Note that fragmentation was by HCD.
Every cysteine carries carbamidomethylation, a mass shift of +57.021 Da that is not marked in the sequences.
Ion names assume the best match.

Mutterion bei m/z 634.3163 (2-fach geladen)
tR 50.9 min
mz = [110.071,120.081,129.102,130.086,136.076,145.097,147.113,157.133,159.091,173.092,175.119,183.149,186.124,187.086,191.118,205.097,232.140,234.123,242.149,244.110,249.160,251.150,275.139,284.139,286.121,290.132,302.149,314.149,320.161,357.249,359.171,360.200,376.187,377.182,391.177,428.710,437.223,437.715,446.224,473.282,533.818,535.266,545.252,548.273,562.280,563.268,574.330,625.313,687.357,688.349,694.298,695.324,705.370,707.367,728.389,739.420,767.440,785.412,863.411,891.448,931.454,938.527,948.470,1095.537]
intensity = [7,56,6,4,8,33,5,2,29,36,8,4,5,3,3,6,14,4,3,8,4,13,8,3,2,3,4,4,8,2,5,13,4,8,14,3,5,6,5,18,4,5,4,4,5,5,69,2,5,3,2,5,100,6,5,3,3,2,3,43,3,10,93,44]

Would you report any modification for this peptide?
None.

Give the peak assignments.
immonium F 120.081, a2 145.097, immonium W 159.091, b2 173.092, y1 175.119, int FG 205.097, y2 232.140, int LQ 242.149, int GW 244.110, b3-H2O 302.149, b3 320.161, b4-H2O 359.171, y3 360.200, b4 377.182, int FGW 391.177, y7-H2O^2+ 437.223, y7-NH3^2+ 437.715, y7^2+ 446.224, y4 473.282, b5-H2O 545.252, y9^2+ 548.273, y5 574.330, precursor-H2O^2+ 625.313, y6-H2O 687.357, y6-NH3 688.349, b6 694.298, y6 705.370, y7 891.448, y8-NH3 931.454, y8 948.470, y9 1095.537

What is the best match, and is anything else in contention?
{"TAFGWMTLQGR": "99%"}

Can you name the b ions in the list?
b2, b3, b4 and b6.

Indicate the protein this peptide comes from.
DNA polymerase subunit gamma-1 (POLG, P54098), residues 914 to 924.

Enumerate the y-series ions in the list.
y1, y2, y3, y4, y5, y6, y7, y8 and y9.